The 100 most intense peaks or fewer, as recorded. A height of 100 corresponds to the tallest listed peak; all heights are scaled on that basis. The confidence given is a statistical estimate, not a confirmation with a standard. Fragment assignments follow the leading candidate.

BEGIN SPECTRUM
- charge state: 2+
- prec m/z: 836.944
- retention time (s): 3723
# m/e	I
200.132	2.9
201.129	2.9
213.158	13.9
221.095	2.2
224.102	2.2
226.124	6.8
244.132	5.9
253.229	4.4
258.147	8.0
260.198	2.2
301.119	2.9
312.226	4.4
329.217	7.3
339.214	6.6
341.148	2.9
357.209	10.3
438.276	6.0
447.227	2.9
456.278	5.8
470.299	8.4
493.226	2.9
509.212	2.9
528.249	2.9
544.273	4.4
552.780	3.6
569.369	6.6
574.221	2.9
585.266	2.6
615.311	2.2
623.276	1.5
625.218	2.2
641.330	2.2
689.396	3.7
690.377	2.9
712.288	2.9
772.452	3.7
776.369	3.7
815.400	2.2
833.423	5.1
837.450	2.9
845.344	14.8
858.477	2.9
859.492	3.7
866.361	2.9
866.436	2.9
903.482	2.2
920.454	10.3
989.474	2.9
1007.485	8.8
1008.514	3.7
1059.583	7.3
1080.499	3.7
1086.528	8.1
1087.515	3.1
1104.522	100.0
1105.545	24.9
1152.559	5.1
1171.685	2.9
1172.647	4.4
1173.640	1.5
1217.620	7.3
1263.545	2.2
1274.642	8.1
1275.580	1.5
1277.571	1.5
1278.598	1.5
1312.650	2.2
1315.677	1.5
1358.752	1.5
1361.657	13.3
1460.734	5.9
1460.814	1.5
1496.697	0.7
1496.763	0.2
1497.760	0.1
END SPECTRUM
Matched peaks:
- y2, 260.198
- y7, 833.423
- y8, 920.454
- y9, 1007.485
- y10, 1104.522
- y10 2+, 552.780
- y11, 1217.620
- y12, 1274.642
- y13, 1361.657
- y14, 1460.734
- b2, 213.158
- b3, 312.226
- b5, 456.278
- b6, 569.369
- y3-H2O, 357.209
- y7-H2O, 815.400
- y9-H2O, 989.474
- y10-H2O, 1086.528
- y10-NH3, 1087.515
- b5-H2O, 438.276
- int. VSG, 244.132
- int. SGL, 258.147
Candidate sequences:
1. VIVSGLPSSGSWQDLK 99%
Modified residues: none; Calculated mass: 1671.8832 Da; Matched intensity: 55%; Neutral mass: 1671.873 Da; Residues the ladder does not order: V1-I2, G10-D14, L15-K16

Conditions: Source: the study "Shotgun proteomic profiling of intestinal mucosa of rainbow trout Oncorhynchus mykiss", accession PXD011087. Sample source (organism): Oncorhynchus mykiss. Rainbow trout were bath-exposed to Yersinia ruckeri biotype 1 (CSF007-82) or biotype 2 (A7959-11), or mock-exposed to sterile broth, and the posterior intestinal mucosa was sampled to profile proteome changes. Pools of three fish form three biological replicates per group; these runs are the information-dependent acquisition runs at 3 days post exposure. Sample conditions: material: posterior intestinal mucosa; treatment: Yersinia ruckeri biotype 2 (A7959-11) bath exposure; time: 3 days post exposure; extract: FASP tryptic digest. Enzyme used for proteolysis: trypsin. The measurements were made on TripleTOF 5600.